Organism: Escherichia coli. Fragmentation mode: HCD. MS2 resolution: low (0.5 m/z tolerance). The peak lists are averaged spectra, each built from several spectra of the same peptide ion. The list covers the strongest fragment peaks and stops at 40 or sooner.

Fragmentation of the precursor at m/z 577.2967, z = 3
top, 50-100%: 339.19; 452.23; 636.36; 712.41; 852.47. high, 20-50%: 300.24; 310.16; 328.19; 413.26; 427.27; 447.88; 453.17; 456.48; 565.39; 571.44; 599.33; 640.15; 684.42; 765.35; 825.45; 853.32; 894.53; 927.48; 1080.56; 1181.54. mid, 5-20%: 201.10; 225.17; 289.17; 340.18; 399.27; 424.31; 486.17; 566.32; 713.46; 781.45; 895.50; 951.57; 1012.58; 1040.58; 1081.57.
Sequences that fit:
1. Q[-17.0265]INLPTEVSEAIYNR 0.99
Formula: C76H120N20O26
Intensity explained: 56%
Order not fixed by the main ion series: Q1-I2, L4-P5, I12-Y13, N14-R15
Peak annotations: {"b2": 225.17, "y2": 289.17, "b3": 339.19, "a4": 424.31, "y3 or b4": 452.23, "y4": 565.39, "y4 iso1": 566.32, "parent-H2O+++": 571.44, "y5": 636.36, "y11++ or b12++": 640.15, "b13-H2O++": 712.41, "y6": 765.35, "y7": 852.47, "y7 iso1": 853.32, "y8": 951.57, "y9": 1080.56, "y9 iso1": 1081.57, "y10": 1181.54}